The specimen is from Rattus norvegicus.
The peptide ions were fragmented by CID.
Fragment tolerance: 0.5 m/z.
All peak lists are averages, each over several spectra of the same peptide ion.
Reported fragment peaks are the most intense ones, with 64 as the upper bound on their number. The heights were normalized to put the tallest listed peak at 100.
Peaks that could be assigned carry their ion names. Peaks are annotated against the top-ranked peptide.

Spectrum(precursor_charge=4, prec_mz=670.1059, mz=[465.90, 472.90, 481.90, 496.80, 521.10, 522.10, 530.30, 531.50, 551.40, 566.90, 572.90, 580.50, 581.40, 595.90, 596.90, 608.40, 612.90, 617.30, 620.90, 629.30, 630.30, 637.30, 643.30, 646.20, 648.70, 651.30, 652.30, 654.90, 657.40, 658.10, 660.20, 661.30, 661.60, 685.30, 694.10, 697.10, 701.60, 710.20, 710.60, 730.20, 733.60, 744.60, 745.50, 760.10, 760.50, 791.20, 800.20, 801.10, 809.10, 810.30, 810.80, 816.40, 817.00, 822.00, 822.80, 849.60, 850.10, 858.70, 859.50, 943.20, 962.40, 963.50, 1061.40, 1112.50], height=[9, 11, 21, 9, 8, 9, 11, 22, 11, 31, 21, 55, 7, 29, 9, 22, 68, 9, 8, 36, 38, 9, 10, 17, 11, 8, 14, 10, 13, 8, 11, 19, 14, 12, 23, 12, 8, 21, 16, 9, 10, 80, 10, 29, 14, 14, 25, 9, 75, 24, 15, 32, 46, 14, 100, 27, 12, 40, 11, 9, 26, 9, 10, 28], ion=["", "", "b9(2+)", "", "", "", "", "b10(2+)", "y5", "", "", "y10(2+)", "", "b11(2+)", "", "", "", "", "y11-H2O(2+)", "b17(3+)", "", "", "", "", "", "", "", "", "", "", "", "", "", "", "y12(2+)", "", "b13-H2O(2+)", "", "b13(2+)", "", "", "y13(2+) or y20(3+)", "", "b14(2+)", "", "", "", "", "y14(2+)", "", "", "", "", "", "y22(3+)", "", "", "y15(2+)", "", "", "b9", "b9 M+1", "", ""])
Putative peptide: LVPHMTPSVVETQVTQHLEAVFSK
Estimated confidence: very high, 99%
PTMs: none; Monoisotopic mass: 2676.3945 Da; Explained intensity: 43%; Bond coverage: 9 of 23; Protein match: Beta-Ala-His dipeptidase (Cndp1, Q66HG3); Species: Rattus norvegicus